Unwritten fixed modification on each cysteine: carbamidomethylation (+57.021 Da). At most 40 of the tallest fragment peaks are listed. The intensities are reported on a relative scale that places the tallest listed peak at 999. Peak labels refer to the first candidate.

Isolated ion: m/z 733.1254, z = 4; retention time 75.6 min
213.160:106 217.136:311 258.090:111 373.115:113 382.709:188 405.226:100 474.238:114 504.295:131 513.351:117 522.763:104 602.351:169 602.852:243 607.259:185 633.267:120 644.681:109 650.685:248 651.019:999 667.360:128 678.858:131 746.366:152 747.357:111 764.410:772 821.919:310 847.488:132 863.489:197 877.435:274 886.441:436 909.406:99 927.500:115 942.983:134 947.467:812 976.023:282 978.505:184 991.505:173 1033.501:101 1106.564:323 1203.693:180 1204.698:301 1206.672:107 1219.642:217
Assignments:
b2: 213.160
y6 2+: 382.709
y3: 405.226
b10 2+: 474.238
y4: 504.295
b11 2+: 522.763
y5: 667.360
y11 2+: 678.858
y6: 764.410
y14 2+: 821.919
y15-H2O 2+: 877.435
y15 2+: 886.441
y16 2+: 942.983
b10: 947.467
y8: 978.505
y17 2+: 991.505
b20 2+: 1033.501
y9: 1106.564
y10: 1219.642
Proposed peptides:
1. VIQPHGGGSNPLEGTQHLQDVPYVMVR as its M+1 isotope (probable, 90%)
PTMs: none | Protein's organism: Homo sapiens | Precursor neutral mass: 2928.472 Da (M+1 peak) | Stretches of unproven order: V1-I2, Q3-N10, G14-Q16, M25-R27

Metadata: Biological source: Homo sapiens. Experimental condition: material: colon mucosal biopsy (sigmoid colon); clinical group: healthy; treatment: snap frozen; time: 0 min before stabilization; method: label-free nanoLC-MS/MS, Q Exactive Plus, positive HCD. The peptides result from digestion with trypsin. Tandem mass spectra were obtained by HCD.